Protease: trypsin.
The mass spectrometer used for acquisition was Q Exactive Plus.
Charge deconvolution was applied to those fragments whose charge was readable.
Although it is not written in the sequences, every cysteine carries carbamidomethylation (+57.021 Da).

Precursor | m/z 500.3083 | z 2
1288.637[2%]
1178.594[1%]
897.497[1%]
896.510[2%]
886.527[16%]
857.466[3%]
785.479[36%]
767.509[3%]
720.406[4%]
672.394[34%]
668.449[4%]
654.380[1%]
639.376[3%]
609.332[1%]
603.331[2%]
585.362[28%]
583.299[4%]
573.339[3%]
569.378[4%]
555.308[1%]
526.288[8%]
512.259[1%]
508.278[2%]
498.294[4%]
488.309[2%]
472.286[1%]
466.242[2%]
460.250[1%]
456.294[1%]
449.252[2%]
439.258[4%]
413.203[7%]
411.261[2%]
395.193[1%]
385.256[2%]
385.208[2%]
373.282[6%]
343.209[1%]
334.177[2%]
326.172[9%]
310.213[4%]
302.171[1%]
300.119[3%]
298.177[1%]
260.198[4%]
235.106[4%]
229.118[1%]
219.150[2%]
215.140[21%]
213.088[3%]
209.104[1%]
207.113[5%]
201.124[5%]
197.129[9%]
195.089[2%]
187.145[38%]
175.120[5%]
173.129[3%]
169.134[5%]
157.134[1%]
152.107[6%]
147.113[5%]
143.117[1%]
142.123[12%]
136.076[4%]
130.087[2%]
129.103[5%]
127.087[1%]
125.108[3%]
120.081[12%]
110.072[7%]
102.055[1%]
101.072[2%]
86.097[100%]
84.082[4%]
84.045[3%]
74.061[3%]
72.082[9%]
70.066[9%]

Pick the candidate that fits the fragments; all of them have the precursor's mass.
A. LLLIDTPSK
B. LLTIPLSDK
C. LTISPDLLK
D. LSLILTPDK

C, that is, LTISPDLLK. Per candidate, the matched b and y ions number 2 for A, 3 for B, 9 for C and 3 for D.

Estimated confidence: 99%
Fragment ions:
70.066  P immonium
74.061  T immonium
84.082  K-NH3 immonium
86.097  L/I immonium
129.103  y1-H2O
130.087  y1-NH3
147.113  y1
173.129  int IS-CO
187.145  a2
197.129  b2-H2O
201.124  int IS
213.088  int PD
215.140  b2
229.118  int DL
260.198  y2
298.177  int ISP
300.119  int SPD
302.171  int TIS
310.213  b3-H2O
326.172  int PDL
373.282  y3
413.203  int ISPD
439.258  int PDLL
488.309  y4
585.362  y5
609.332  b6-H2O
654.380  y6-H2O
672.394  y6
785.479  y7
886.527  y8